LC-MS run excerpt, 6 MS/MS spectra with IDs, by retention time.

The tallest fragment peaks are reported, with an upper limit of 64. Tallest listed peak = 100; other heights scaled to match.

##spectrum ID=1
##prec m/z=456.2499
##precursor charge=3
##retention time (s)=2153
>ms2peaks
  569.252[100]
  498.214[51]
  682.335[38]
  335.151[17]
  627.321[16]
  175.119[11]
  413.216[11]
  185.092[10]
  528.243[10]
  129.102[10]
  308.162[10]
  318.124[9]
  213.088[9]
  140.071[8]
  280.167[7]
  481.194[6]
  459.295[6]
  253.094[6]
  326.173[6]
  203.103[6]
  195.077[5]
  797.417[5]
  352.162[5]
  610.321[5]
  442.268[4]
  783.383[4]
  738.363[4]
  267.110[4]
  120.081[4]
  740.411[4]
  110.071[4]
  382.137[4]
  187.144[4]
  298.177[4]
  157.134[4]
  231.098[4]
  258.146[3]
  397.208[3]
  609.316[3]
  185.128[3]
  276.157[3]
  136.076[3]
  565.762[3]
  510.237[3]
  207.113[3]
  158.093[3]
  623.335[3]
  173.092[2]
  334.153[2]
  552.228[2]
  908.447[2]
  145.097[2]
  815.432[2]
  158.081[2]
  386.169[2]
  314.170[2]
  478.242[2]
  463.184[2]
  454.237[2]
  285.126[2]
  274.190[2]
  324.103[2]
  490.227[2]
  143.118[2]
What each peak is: 110.071 -> Imm-H; 129.102 -> y1-H2O; 207.113 -> y3++; 258.146 -> y2-H2O; 276.157 -> y2; 413.216 -> y3; 442.268 -> b4; 454.237 -> y8-H2O++; 510.237 -> y4-H2O; 528.243 -> y4; 610.321 -> b6-NH3; 797.417 -> y7; 908.447 -> y8-NH3
Proposed peptide: KLAEQGLVDHEK
Posterior probability: 90%
Competing matches: none close
Mass error: +1.9 ppm
Protein match: Manganese transport regulator (ideR_2, A0A045JFF4)
Neutral mass: 1365.728 Da

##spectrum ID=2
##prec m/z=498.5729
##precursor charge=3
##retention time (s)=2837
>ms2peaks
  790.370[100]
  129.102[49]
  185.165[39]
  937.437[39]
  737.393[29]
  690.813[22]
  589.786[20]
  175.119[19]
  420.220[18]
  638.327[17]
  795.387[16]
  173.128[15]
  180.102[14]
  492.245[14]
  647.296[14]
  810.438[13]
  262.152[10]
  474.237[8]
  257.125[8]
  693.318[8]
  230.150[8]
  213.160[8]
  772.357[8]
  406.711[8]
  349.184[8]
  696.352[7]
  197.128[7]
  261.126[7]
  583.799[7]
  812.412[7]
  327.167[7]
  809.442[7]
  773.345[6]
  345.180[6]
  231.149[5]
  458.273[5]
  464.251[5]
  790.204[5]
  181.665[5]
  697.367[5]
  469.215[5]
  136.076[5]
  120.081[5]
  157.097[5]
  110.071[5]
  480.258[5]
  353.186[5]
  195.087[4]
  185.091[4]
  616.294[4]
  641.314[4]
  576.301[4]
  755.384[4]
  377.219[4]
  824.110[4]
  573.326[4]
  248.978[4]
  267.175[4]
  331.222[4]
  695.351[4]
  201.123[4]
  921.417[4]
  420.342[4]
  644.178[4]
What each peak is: 173.128 -> a2; 175.119 -> y1; 201.123 -> b2; 331.222 -> y2; 589.786 -> y11++; 647.296 -> y12++; 690.813 -> y13++; 921.417 -> y8
Proposed peptide: ISDSGLGMTDADRR
Posterior probability: 90%
Competing matches: none close
Mass error: +1.9 ppm
Protein match: histidine kinase (Rv3365c, Q93IG6)
Neutral mass: 1492.697 Da
Another precursor seems to contribute: LVDTKFPSNTESR (3+), giving 213.160 -> b2; 262.152 -> y2; 492.245 -> y4; 693.318 -> y6; 790.370 -> y7; 937.437 -> y8

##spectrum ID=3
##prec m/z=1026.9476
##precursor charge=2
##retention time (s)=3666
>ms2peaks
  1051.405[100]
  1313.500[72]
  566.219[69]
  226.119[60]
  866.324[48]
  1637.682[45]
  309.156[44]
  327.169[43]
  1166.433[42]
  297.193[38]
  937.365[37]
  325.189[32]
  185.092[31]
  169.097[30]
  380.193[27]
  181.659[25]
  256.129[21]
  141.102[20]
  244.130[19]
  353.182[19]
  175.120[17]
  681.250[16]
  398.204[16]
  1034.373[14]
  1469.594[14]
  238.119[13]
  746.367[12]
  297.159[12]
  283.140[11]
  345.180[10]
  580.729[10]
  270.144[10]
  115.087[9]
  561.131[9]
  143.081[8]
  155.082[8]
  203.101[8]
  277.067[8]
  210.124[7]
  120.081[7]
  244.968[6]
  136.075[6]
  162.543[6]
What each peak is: 115.087 -> a2; 120.081 -> Imm-F; 141.102 -> AP-CO internal; 143.081 -> b2; 169.097 -> AP internal; 175.120 -> y1; 185.092 -> TT-H2O internal; 203.101 -> TT internal; 226.119 -> b3-H2O; 244.130 -> b3; 270.144 -> TAP internal; 325.189 -> PAGV internal; 327.169 -> b4-H2O; 345.180 -> b4; 398.204 -> b5-H2O; 566.219 -> y4; 681.250 -> y5; 866.324 -> y7; 937.365 -> y8; 1034.373 -> y9-NH3; 1051.405 -> y9; 1166.433 -> y10; 1313.500 -> y11; 1469.594 -> y13; 1637.682 -> y15
Proposed peptide: AATTAPAGVFDNAGQDC[Carbamidomethyl]C[Carbamidomethyl]AR
Posterior probability: 99%
Competing matches: none close
Mass error: +0.8 ppm
Protein match: Putative succinate-semialdehyde dehydrogenase [NADP(+)] 2 (aldC, O33340)
Neutral mass: 2051.881 Da

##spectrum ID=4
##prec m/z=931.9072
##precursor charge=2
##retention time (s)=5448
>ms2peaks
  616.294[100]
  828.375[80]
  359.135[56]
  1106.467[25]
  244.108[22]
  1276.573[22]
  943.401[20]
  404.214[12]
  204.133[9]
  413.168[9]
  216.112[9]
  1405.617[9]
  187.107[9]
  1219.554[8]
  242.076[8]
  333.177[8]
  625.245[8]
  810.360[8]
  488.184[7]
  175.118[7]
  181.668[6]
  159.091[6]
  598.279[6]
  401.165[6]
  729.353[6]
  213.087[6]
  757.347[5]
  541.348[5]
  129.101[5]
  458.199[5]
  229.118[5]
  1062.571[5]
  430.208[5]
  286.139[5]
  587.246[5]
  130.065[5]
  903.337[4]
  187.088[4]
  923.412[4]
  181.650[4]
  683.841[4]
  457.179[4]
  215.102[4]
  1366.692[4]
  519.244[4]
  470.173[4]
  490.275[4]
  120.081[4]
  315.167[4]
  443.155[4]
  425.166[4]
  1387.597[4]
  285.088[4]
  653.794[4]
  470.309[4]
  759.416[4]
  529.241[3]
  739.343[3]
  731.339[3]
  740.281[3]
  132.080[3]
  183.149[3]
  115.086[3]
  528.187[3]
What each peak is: 129.101 -> y1-H2O; 159.091 -> Imm-W; 187.107 -> y2-NH3; 204.133 -> y2; 213.087 -> DP internal; 215.102 -> DV internal; 216.112 -> a2; 229.118 -> VE internal; 244.108 -> b2; 286.139 -> VEG internal; 315.167 -> y3-H2O; 333.177 -> y3; 359.135 -> b3; 401.165 -> DVEG internal; 404.214 -> y4; 413.168 -> PDAE internal; 425.166 -> DPDP internal; 430.208 -> a4; 458.199 -> b4; 519.244 -> y5; 587.246 -> b5; 598.279 -> y6-H2O; 616.294 -> y6; 625.245 -> PDPDAE internal; 729.353 -> a7; 739.343 -> b7-H2O; 757.347 -> b7; 810.360 -> y15++; 828.375 -> y8; 943.401 -> y9; 1106.467 -> y10; 1219.554 -> y11; 1276.573 -> y12; 1387.597 -> y13-H2O; 1405.617 -> y13
Proposed peptide: GWDVEGLYDPDPDAEGK
Posterior probability: 99%
Competing matches: none close
Mass error: -0.4 ppm
Protein match: Putative inactive phenolphthiocerol synthesis polyketide synthase type I Pks15 (pks15, P96284)
Neutral mass: 1861.800 Da

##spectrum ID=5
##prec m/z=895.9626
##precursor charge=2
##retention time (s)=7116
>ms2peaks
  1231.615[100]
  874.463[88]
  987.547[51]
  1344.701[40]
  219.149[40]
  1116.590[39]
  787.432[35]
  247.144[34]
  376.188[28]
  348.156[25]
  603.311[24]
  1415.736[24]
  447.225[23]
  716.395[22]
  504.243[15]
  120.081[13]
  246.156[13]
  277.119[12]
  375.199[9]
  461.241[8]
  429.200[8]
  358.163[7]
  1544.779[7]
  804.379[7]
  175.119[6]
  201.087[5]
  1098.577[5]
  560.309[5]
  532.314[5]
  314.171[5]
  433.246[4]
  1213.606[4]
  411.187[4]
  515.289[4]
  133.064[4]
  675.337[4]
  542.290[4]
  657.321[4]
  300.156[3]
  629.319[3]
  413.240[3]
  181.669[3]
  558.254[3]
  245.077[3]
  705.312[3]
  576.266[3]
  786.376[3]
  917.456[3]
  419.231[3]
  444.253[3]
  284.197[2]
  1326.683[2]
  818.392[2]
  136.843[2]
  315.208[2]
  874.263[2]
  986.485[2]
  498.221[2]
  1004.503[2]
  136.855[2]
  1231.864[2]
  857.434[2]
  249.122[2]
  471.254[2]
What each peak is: 120.081 -> Imm-F; 175.119 -> y1; 201.087 -> EA internal; 219.149 -> a2; 245.077 -> DE internal; 246.156 -> y2; 247.144 -> b2; 249.122 -> FE-CO internal; 277.119 -> FE internal; 284.197 -> AIV internal; 300.156 -> ALD internal; 314.171 -> EAL internal; 348.156 -> FEA internal; 358.163 -> LDE internal; 375.199 -> y3; 376.188 -> b3; 413.240 -> AIVE internal; 419.231 -> a4; 429.200 -> EALD internal; 447.225 -> b4; 461.241 -> FEAL internal; 504.243 -> y4; 532.314 -> a5; 560.309 -> b5; 603.311 -> y5; 657.321 -> b6-H2O; 675.337 -> b6; 716.395 -> y6; 787.432 -> y7; 804.379 -> b7; 857.434 -> y8-NH3; 874.463 -> y8; 917.456 -> b8; 986.485 -> b9-H2O; 987.547 -> y9; 1004.503 -> b9; 1098.577 -> y10-H2O; 1116.590 -> y10; 1213.606 -> y11-H2O; 1231.615 -> y11; 1326.683 -> y12-H2O; 1344.701 -> y12; 1415.736 -> y13; 1544.779 -> y14
Proposed peptide: VFEALDELSAIVEEAR
Posterior probability: 99%
Competing matches: none close
Mass error: +0.5 ppm
Protein match: Uncharacterized protein Rv2927c (Rv2927c, P9WL15)
Neutral mass: 1789.911 Da

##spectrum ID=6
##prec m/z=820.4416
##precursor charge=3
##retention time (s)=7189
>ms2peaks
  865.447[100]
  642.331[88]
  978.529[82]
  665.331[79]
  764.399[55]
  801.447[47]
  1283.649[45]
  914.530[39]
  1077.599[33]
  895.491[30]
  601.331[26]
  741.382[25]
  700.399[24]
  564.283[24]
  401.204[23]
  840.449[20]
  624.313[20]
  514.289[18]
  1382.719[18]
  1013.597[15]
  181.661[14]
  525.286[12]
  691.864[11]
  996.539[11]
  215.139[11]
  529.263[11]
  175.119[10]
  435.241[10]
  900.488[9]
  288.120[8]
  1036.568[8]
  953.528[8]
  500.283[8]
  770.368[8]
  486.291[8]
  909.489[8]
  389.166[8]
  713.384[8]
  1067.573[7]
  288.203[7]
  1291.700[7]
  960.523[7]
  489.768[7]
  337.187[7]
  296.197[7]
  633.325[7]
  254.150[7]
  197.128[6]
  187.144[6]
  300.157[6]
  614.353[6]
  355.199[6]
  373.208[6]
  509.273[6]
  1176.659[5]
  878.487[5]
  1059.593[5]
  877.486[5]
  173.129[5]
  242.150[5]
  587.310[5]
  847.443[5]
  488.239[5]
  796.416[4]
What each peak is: 175.119 -> y1; 187.144 -> a2; 197.128 -> b2-H2O; 215.139 -> b2; 242.150 -> IQ internal; 254.150 -> b3-H2O; 288.120 -> TGE internal; 288.203 -> y2; 300.157 -> GEI internal; 355.199 -> PGVT internal; 373.208 -> a4; 389.166 -> TATD internal; 401.204 -> b4; 435.241 -> y3; 486.291 -> a5; 489.768 -> y8++; 500.283 -> y4-CH4SO; 514.289 -> b5; 564.283 -> y4; 601.331 -> y5-CH4SO; 665.331 -> y5; 700.399 -> y6-CH4SO; 764.399 -> y6; 796.416 -> b8; 801.447 -> y7-CH4SO; 847.443 -> y7-H2O; 865.447 -> y7; 877.486 -> b9-H2O; 878.487 -> b9-H2O M+1; 895.491 -> b9; 900.488 -> y17-H2O++; 909.489 -> y17++; 914.530 -> y8-CH4SO; 960.523 -> y8-H2O; 978.529 -> y8; 996.539 -> b10; 1013.597 -> y9-CH4SO; 1059.593 -> y9-H2O; 1067.573 -> b11; 1077.599 -> y9; 1176.659 -> y10; 1283.649 -> b13; 1291.700 -> y11; 1382.719 -> b14
Proposed peptide: LTGEIQPGVTATDVVLTVTEM[Oxidation]LR
Posterior probability: 99%
Competing matches: none close
Mass error: +1.7 ppm
Protein match: Aconitate hydratase A (acn, O53166)
Neutral mass: 2458.303 Da

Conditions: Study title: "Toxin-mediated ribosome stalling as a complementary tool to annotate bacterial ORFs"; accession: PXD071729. Sample from Mycobacterium tuberculosis H37Rv. Proteolysis: trypsin. Instrument | Orbitrap Eclipse.